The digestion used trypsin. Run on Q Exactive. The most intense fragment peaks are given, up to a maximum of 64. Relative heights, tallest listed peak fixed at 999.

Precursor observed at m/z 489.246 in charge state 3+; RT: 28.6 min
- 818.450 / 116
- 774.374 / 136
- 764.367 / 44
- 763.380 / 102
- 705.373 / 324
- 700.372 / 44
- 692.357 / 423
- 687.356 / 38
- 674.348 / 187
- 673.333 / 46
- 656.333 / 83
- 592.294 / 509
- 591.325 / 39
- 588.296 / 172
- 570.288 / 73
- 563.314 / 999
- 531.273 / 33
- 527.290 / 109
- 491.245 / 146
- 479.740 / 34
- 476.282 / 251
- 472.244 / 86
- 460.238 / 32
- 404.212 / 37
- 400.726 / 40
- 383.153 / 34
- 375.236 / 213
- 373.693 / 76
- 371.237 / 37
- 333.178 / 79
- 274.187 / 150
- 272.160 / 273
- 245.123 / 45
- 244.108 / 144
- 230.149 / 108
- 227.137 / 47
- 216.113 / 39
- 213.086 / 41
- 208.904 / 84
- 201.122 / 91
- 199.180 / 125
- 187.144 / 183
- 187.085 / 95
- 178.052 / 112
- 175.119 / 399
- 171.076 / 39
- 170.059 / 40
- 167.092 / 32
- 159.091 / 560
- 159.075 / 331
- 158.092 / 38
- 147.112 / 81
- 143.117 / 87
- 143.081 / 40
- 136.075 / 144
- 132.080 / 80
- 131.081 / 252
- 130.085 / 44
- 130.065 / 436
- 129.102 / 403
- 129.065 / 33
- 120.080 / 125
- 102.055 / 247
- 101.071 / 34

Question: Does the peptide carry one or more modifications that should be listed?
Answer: No modifications to list.

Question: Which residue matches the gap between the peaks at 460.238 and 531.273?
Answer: A difference of 71.035 is observed; it matches alanine (A), residue mass 71.037.

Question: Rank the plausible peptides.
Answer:
1. TKETAGWESTTVR (99%)

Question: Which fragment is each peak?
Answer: immonium E 102.055 | y1-17 158.092 | immonium W 159.091 | y1 175.119 | b2 230.149 | y2 274.187 | y3 375.236 | b4 460.238 | y4 476.282 | b5 531.273 | y5 563.314 | b6-18 570.288 | b6 588.296 | y6-18 674.348 | y6 692.357 | b7 774.374